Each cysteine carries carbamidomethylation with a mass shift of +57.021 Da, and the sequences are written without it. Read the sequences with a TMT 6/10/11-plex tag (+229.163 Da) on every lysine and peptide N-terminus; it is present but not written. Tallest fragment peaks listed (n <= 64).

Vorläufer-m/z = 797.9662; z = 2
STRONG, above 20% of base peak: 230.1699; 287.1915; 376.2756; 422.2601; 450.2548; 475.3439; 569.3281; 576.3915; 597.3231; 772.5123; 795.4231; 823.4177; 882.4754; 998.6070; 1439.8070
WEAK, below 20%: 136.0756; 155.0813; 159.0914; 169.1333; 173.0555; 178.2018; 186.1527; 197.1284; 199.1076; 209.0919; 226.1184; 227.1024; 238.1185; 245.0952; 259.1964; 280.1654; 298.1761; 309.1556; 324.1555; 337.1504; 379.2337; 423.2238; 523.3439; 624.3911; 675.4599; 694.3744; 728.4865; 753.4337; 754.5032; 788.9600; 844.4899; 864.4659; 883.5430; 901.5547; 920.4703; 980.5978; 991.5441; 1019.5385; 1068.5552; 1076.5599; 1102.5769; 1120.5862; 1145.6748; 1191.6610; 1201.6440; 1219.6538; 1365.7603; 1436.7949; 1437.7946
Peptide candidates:
- GYFPEPVTVK | 99%
Mods: only the fixed ones | Elemental formula: C71[13C]8H121N13[15N]2O19 | Backbone bonds with an ion: 9 of 9 | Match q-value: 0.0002 | Observed mass: 1593.918 Da | Residues the ladder does not order: none
Marked peaks: y1 +K at 376.28; y2 +V at 475.34; y3 +T at 576.39; y4 +V at 675.46; y5 +P at 772.51; y6 +E at 901.55; y7 +P at 998.61; y8 +F at 1145.67; b1 +G at 287.19; b2 +Y at 450.25; b3 +F at 597.32; b4 +P at 694.37; b5 +E at 823.42; b6 +P at 920.47; b7 +V at 1019.54; b8 +T at 1120.59; b9 +V at 1219.65; y5-H2O at 754.50; y6-H2O at 883.54; y7-H2O at 980.60; b8-H2O at 1102.58; b9-H2O at 1201.64; a1 at 259.20; a2 at 422.26; a3 at 569.33; a5 at 795.42; a7 at 991.54; a9 at 1191.66; p-H2O^2 at 788.96; internal PV-CO at 169.13; internal PV at 197.13; internal PE-CO at 199.11; internal PE-H2O at 209.09; internal PE at 227.10; internal PVT-H2O at 280.17; internal PVT at 298.18; internal PEP at 324.16; internal PEPV at 423.22; Y immonium at 136.08; intact tag at 230.17

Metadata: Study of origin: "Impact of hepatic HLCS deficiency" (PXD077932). The sample material stems from Mus musculus. Sample conditions: run type: fraction series; material: liver; genotype: Hlcs floxed; time: 24 h fasted; tmt mix: eGFP-injected control and iCre-injected Hlcs liver knockout; fraction: 7. Digestion: trypsin. Instrument and fragmentation method: Orbitrap Fusion Lumos, HCD.